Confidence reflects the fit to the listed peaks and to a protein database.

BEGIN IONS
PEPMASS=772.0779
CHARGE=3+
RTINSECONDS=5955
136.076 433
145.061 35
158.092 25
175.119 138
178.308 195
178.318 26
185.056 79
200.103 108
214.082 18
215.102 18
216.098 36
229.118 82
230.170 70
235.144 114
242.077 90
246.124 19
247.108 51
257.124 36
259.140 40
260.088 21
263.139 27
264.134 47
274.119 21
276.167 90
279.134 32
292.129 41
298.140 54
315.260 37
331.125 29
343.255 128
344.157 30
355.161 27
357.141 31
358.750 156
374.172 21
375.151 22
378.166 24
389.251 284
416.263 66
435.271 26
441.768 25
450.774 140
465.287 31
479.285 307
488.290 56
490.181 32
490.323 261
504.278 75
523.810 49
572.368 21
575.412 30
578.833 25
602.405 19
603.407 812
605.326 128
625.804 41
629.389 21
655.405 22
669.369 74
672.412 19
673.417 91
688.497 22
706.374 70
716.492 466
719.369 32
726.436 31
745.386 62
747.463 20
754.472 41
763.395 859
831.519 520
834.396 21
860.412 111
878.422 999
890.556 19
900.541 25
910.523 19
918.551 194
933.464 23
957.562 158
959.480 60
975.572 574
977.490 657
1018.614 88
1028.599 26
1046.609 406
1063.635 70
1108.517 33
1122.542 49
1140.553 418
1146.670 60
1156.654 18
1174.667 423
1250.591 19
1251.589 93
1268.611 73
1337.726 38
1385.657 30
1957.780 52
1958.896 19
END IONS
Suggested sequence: [TMT6plex]-LFLLDSGAQYVDGTTDITR, almost certain, 99%
Theoretical neutral mass: 2313.2055 Da
Precursor error: +2.7 ppm
Intensity explained: 82%
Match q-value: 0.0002
Observed mass: 2313.212 Da
Residues whose order the peaks leave open: none
Marked peaks: 878.42 is y8, 763.40 is y7, 603.41 is b3, 977.49 is y9, 975.57 is b7, 831.52 is b5, 716.49 is b4, 136.08 is imm. Y, 1174.67 is b9, 1140.55 is y10, 1046.61 is b8, 389.25 is y3, 490.32 is b2, 918.55 is b6, 957.56 is b7-H2O, 175.12 is y1, 605.33 is y5, 343.26 is b1, 235.14 is int YV-CO, 860.41 is y8-H2O, 200.10 is int AQ, 1251.59 is y11-NH3, 242.08 is int DSG-H2O, 276.17 is y2, 1018.61 is a8, 229.12 is int LD, 504.28 is y4, 1268.61 is y11, 706.37 is y6, 230.17 is tag ion, 745.39 is y7-H2O, 1146.67 is a9, 959.48 is y9-H2O, 1122.54 is y10-H2O, 264.13 is int QY-CO, 625.80 is y11-H2O^2, 292.13 is int QY, 259.14 is y2-NH3, 1337.73 is b10, 315.26 is a1, 257.12 is int GAQ, 216.10 is int SGA, 145.06 is int SG, 344.16 is int SGAQ, 575.41 is a3, 331.13 is int DSGA, 263.14 is int YV, 1028.60 is b8-H2O, 900.54 is b6-H2O, 158.09 is y1-NH3, 378.17 is int YVD, 375.15 is int DGTT, 688.50 is a4, 260.09 is int DSG, 890.56 is a6, 215.10 is int VD, 1156.65 is b9-H2O

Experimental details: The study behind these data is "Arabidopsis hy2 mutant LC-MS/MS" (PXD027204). Organism(s): Arabidopsis thaliana. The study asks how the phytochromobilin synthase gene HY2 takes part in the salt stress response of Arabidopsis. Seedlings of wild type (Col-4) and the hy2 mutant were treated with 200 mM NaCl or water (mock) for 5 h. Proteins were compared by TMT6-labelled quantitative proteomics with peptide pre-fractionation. Sample conditions: strain: Col-4; material: seedlings; genotype: wild type; medium: half-strength Murashige and Skoog, 1% sucrose, agar; fraction: 5. Digestion was done with trypsin. The instrument in this experiment was Orbitrap Fusion Lumos; ions were fragmented by HCD.